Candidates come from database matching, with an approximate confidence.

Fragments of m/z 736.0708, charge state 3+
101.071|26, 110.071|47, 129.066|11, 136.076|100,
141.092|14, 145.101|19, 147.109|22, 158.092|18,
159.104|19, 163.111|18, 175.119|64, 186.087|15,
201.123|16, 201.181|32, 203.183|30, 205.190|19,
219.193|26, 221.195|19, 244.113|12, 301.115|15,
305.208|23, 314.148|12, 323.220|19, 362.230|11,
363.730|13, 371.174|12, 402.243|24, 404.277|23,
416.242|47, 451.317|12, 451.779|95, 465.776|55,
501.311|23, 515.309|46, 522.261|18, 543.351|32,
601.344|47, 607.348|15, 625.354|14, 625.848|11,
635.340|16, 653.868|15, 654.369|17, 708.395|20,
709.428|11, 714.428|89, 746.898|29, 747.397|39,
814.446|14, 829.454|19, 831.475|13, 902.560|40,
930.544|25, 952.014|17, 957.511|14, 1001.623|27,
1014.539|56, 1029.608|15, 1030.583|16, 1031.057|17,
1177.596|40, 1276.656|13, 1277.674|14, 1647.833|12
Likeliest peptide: (+304.21)-VRPC(+71.04)VVYGGADIGQQIR
Probability correct: 0.75
Alternative assignments: anything else - 0.25
Fragment ions: immonium Q at 101.071 | int(GA) at 129.066 | immonium Y at 136.076 | y1-NH3 at 158.092 | y1 at 175.119 | int(GQ) at 186.087 | int(GGAD) at 301.115 | int(GQQ) at 314.148 | int(PC(+71.04)V) at 371.174 | b1 at 404.277 | b4^2 at 416.242 | b5^2 at 465.776 | b6^2 at 515.309 | b2-NH3 at 543.351 | y5 at 601.344 | b8^2 at 625.354 | b9^2 at 653.868 | b9^2 isotope at 654.369 | y6 at 714.428 | b11^2 at 746.898 | b11^2 isotope at 747.397 | b4-NH3 at 814.446 | y7 at 829.454 | b4 at 831.475 | a5 at 902.560 | b5 at 930.544 | y9 at 957.511 | a6 at 1001.623 | y10 at 1014.539 | b6 at 1029.608 | y11 at 1177.596 | y12 at 1276.656

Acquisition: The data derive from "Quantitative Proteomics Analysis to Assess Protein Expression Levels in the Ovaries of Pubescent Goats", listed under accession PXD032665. The sample is from Capra hircus. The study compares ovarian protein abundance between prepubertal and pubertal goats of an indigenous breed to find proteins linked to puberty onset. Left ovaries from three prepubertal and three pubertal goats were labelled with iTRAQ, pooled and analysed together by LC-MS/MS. Conditions of this sample: strain: Anhui white goat; material: ovary; itraq mix: prepubertal and pubertal ovaries. The peptides come from proteins digested with trypsin. Which instrument? Q Exactive HF.